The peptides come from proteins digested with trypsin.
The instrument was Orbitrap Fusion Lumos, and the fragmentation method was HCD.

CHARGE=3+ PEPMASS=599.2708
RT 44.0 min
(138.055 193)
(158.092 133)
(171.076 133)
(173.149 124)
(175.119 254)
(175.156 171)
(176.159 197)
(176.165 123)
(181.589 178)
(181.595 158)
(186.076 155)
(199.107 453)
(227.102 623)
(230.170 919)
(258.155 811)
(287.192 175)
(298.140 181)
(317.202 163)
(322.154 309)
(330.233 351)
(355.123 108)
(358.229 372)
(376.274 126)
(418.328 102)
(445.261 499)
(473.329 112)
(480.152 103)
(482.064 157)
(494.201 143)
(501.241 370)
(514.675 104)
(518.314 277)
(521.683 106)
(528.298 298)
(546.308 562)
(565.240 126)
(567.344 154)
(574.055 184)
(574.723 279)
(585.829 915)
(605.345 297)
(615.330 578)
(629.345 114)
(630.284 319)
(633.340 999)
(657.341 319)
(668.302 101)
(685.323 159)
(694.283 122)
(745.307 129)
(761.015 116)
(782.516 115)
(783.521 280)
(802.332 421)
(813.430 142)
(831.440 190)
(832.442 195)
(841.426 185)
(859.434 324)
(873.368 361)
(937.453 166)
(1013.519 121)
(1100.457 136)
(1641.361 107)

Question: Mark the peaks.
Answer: 175.119 y1 +R | 322.154 y2 +M(+15.99) | 494.201 y4 +GD | 565.240 y5 +A | 694.283 y6 +E | 317.202 b1 +(+229.16)-S | 445.261 b2 +Q | 546.308 b3 +T | 633.340 b4 +S | 859.434 b6 +PE | 158.092 y1-NH3 | 258.155 y2-CH4SO | 501.241 y5-CH4SO | 630.284 y6-CH4SO | 745.307 y7-CH4SO | 802.332 y8-CH4SO | 873.368 y9-CH4SO | 528.298 b3-H2O | 615.330 b4-H2O | 841.426 b6-H2O | 518.314 a3 | 605.345 a4 | 831.440 a6 | 298.140 int PEA | 230.170 intact tag | 832.442 a6 iso1

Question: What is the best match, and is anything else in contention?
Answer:
- (+229.16)-SQTSPEAGDEAGDM(+15.99)R (firm)

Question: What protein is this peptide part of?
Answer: Retinoic acid induced 14 (RAI14, A0A8D2BVI0), residues 670 to 684 (not unique: other genes encoding it, 14).

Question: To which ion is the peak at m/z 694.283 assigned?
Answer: The peak at m/z 694.283 is assigned to y6, which represents the last 6 residues (EAGDMR), charge 1+.

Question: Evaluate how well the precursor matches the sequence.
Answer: Calculated m/z 599.2704 implies an error of +0.7 ppm.